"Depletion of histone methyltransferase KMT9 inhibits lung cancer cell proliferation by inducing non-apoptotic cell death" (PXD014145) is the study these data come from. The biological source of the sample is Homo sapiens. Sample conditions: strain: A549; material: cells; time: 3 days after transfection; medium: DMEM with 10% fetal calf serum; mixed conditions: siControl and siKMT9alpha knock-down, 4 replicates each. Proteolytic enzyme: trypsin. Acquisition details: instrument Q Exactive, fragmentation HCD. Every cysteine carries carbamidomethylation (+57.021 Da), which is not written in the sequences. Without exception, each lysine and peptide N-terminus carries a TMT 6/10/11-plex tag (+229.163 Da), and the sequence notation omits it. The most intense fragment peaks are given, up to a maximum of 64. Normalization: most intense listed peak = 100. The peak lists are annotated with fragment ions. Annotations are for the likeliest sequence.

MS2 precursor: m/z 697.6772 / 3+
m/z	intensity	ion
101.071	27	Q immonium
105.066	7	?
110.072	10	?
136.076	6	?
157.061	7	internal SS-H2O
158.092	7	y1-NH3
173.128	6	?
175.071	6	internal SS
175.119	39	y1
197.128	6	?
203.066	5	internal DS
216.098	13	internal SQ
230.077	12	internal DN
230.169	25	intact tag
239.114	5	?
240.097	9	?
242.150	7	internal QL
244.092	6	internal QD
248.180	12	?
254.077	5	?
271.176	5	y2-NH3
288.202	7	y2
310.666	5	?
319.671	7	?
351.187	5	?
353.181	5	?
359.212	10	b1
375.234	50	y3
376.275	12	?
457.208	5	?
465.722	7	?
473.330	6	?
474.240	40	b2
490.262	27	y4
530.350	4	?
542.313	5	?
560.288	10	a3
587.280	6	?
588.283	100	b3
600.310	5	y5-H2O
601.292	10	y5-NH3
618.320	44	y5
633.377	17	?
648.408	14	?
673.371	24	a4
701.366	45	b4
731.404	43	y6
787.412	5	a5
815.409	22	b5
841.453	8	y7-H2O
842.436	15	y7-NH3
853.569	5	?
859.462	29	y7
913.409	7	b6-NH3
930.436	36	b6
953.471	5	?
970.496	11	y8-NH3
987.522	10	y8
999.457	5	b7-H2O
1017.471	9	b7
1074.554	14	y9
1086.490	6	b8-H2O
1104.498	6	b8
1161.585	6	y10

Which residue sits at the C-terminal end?
Arginine (R).

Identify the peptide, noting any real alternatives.
EDNLNDSSQQLQDSLR, 99%